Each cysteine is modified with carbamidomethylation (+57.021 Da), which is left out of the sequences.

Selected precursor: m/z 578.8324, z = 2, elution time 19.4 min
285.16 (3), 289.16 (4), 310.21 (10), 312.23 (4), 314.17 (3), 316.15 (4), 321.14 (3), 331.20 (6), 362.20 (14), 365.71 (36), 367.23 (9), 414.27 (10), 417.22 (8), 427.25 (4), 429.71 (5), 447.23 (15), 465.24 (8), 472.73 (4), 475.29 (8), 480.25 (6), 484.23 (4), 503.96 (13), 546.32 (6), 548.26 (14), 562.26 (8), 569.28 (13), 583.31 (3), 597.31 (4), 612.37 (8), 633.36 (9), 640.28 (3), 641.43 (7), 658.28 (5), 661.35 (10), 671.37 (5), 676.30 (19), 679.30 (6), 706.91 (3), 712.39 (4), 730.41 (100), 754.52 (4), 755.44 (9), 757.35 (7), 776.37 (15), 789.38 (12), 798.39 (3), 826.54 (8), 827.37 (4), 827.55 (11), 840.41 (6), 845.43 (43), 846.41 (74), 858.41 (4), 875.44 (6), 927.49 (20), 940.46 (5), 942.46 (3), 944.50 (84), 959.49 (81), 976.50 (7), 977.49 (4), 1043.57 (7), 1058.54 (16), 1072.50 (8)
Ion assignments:
ion	m/z
y4	362.20
y5 +I	475.29
y6 +A	546.32
y7 +S	633.36
y8 +P	730.41
y8++	365.71
y9 +D	845.43
y10 +V	944.50
y11 +V	1043.57
b3 +LVV	312.23
b4 +D	427.25
y8-H2O	712.39
y10-NH3	927.49
internal-VVD	314.17
First choice: LVVDPSAIGSAK (99%)
Chemical formula: C51H89N13O17 | Calculated monoisotopic mass: 1155.6499 Da | Error: +0.3 ppm | Backbone bonds with an ion: 8 of 11 | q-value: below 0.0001 | Source protein: Putative K(+)-stimulated pyrophosphate-energized sodium pump (hppA, Q1DBQ0) | Location: 259-270 | Taxon: Myxococcus xanthus | Observed mass: 1155.650 Da

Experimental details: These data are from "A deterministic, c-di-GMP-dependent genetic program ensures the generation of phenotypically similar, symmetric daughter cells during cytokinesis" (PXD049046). The sample originates from Myxococcus xanthus. Recorded for this sample: material: cells; treatment: biotin 100 µM and cephalexin 35 µg/ml; time: 4 h; medium: 1% CTT liquid medium; extract: streptavidin enrichment of biotinylated proteins, on-bead tryptic digest. Digestion: trypsin. The instrument in this experiment was Orbitrap Exploris 480; ions were fragmented by HCD.